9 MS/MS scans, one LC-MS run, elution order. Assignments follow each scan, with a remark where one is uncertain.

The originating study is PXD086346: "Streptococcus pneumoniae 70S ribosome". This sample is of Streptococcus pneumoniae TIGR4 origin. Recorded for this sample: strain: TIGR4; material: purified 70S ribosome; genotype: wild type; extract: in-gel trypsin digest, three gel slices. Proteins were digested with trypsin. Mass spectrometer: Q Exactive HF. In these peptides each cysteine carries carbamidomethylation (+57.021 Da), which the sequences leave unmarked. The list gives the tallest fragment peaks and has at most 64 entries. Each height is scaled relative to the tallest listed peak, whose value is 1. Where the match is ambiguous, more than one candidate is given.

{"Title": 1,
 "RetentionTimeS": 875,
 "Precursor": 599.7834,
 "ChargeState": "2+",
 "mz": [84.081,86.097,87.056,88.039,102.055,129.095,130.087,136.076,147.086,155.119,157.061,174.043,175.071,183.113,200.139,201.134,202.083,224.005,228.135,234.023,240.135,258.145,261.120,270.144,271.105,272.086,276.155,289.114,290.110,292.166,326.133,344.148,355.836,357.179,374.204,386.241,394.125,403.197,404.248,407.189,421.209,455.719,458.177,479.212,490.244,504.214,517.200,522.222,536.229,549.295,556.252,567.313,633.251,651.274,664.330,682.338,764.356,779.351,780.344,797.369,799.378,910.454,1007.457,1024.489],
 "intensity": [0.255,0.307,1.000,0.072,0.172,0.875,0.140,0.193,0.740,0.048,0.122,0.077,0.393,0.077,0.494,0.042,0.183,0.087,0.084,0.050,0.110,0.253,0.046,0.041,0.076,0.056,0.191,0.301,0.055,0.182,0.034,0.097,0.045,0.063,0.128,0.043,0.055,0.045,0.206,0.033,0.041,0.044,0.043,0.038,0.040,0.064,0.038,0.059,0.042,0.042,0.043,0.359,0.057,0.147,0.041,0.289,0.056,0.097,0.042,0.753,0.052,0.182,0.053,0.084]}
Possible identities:
#1 SSNIDDYKEK (firm)
Theoretical neutral mass: 1197.5513 Da; Organism: Streptococcus pneumoniae; Neutral mass: 1197.552 Da
Fragment assignments: 84.081: K-NH3 immonium, 86.097: L/I immonium, 87.056: N immonium, 88.039: D immonium, 102.055: E immonium, 130.087: y1-NH3, 136.076: Y immonium, 157.061: b2-H2O, 175.071: b2, 200.139: internal NI-CO, 202.083: internal SN, 228.135: internal NI, 258.145: y2-H2O, 261.120: a3, 271.105: b3-H2O, 272.086: b3-NH3, 276.155: y2, 289.114: b3, 292.166: internal YK, 344.148: internal IDD, 386.241: y3-H2O, 394.125: internal DDY, 403.197: internal YKE-H2O, 404.248: y3, 407.189: internal DYK, 421.209: internal YKE, 522.222: internal DDYK, 549.295: y4-H2O, 567.313: y4, 664.330: y5-H2O, 682.338: y5, 779.351: y6-H2O, 780.344: y6-NH3, 797.369: y6, 910.454: y7, 1007.457: y8-NH3, 1024.489: y8

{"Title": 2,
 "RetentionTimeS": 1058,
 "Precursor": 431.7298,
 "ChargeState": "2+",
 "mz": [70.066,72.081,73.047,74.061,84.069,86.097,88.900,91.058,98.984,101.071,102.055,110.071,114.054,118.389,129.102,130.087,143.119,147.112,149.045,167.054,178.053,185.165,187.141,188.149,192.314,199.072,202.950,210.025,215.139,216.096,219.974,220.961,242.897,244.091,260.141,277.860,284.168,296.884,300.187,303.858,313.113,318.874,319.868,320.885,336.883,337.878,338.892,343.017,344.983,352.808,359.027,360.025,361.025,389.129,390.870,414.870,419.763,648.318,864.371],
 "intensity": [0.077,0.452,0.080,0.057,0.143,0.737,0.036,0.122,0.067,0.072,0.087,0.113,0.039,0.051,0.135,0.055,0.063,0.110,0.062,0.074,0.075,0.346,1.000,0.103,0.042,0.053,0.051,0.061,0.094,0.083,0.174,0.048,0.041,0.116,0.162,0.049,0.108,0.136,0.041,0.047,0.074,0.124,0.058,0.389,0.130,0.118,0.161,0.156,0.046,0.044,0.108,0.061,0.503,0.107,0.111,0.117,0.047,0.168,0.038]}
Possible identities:
#1 TLSGDELK (fair)
Neutral mass: 861.445 Da
Fragment assignments: 74.061: a1, 86.097: L/I immonium, 102.055: E immonium, 129.102: y1-H2O, 130.087: y1-NH3, 147.112: y1, 187.141: a2, 215.139: b2, 389.129: internal SGDE, 648.318: y6

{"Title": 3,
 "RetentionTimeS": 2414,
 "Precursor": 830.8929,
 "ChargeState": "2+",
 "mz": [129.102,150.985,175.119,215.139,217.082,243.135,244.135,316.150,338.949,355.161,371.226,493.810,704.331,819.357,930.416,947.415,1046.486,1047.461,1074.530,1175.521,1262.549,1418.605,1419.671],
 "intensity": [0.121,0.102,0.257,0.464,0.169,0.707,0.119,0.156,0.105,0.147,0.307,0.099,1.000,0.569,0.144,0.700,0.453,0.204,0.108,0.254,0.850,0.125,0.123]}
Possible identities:
#1 IEGVSEVQDGGANTER (firm)
Theoretical neutral mass: 1659.7700 Da; Organism: Streptococcus pneumoniae; Neutral mass: 1659.771 Da
Fragment assignments: 175.119: y1, 215.139: a2, 217.082: internal SE, 243.135: b2, 316.150: internal VSE, 704.331: y7, 819.357: y8, 947.415: y9, 1046.486: y10, 1175.521: y11, 1262.549: y12

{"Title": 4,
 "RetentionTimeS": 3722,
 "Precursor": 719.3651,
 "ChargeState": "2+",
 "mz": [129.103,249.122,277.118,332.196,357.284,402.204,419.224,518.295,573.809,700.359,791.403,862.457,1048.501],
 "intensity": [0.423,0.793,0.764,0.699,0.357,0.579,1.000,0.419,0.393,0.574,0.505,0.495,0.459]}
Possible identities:
#1 EFLADASSVELTR (good)
Theoretical neutral mass: 1436.7147 Da; Organism: Streptococcus pneumoniae; Neutral mass: 1436.716 Da
Fragment assignments: 249.122: a2, 277.118: b2, 332.196: internal FLA, 518.295: y4, 862.457: y8

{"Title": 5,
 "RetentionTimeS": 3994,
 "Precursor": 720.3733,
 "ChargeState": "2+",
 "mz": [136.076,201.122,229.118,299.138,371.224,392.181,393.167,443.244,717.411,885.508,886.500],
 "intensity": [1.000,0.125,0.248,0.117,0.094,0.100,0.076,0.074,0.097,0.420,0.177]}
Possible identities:
#1 IDYYPASLEQLK (good)
Theoretical neutral mass: 1438.7344 Da; Organism: Streptococcus pneumoniae; Neutral mass: 1438.732 Da
Fragment assignments: 136.076: Y immonium, 201.122: a2, 229.118: b2, 371.224: y3-NH3, 392.181: b3, 717.411: y6, 885.508: y8

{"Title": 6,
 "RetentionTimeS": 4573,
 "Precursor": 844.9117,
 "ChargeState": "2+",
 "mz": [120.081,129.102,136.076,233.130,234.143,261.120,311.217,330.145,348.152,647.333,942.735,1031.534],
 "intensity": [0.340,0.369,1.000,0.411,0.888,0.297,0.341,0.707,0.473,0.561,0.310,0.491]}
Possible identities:
#1 YPSYFDAVVNEAVSK (good)
Theoretical neutral mass: 1687.8094 Da; Organism: Streptococcus pneumoniae; Neutral mass: 1687.809 Da
Fragment assignments: 120.081: F immonium, 129.102: y1-H2O, 136.076: Y immonium, 233.130: a2, 234.143: y2, 261.120: b2, 330.145: b3-H2O, 348.152: b3, 647.333: y6, 1031.534: y10

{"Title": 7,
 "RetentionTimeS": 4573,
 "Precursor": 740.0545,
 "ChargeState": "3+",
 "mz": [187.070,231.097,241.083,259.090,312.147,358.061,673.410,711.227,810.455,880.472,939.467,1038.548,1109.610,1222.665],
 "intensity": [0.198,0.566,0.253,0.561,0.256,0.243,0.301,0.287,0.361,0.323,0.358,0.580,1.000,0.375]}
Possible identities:
#1 EEVTEALSHLAVEHNSLIAR (good)
Theoretical neutral mass: 2217.1390 Da; Organism: Streptococcus pneumoniae; Neutral mass: 2217.142 Da
Fragment assignments: 231.097: a2, 241.083: b2-H2O, 259.090: b2, 673.410: y6, 810.455: y7, 880.472: y16^2, 1109.610: y10

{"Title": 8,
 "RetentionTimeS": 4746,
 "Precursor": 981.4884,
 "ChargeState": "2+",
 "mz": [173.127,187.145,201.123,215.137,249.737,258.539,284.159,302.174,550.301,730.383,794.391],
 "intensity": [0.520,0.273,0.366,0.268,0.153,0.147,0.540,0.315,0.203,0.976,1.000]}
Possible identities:
#1 SITIGFDSTFVPM[Oxidation]GFAQK (tentative)
Neutral mass: 1960.962 Da
Fragment assignments: 173.127: a2, 187.145: internal IT-CO, 201.123: b2, 215.137: internal IT, 284.159: b3-H2O, 302.174: b3, 550.301: y5, 730.383: y7-CH4SO, 794.391: y7

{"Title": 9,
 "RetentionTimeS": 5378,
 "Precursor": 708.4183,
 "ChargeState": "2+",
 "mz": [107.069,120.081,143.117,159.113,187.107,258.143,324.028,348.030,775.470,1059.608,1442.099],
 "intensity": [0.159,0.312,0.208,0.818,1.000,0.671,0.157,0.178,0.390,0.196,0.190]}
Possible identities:
#1 SVAVNGIIASILMK (good)
Theoretical neutral mass: 1414.8218 Da; Organism: Streptococcus pneumoniae; Neutral mass: 1414.822 Da
Fragment assignments: 159.113: a2, 187.107: b2, 258.143: b3, 775.470: y7, 1059.608: y10